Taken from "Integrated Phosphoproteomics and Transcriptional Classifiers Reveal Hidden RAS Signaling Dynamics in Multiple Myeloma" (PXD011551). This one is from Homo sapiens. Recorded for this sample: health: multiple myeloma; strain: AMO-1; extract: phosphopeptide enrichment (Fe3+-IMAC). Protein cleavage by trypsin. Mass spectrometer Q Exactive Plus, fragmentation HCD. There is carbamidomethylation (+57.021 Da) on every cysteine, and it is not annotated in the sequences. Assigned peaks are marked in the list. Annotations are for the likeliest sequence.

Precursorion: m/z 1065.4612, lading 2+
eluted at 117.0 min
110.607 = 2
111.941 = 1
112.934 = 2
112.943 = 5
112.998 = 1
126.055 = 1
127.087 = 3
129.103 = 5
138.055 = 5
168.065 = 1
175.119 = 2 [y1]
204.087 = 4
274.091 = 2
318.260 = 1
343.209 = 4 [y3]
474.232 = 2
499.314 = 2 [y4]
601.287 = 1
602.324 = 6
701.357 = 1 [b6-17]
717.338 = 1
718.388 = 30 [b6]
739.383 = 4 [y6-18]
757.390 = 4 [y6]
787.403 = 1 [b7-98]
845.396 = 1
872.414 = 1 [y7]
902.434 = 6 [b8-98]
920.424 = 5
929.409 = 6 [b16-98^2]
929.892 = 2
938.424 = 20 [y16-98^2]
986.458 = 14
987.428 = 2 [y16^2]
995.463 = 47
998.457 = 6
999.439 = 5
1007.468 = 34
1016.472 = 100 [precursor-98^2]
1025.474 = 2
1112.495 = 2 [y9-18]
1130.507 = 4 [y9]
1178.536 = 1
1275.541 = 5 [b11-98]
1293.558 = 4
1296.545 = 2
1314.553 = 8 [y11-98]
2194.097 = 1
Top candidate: RGLLYDS[+79.9663]DEEDEERPAR
Confidence in the match: very high
Molecular formula: C84H133N26O37P; Calculated monoisotopic mass: 2128.9063 Da; Intensity explained: 55%; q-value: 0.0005; Source protein: DNA replication licensing factor MCM2 (MCM2, P49736); Position in protein: 133-149; Taxon: Homo sapiens; Stretches of unproven order: G2-D6, S7-D8, P15-A16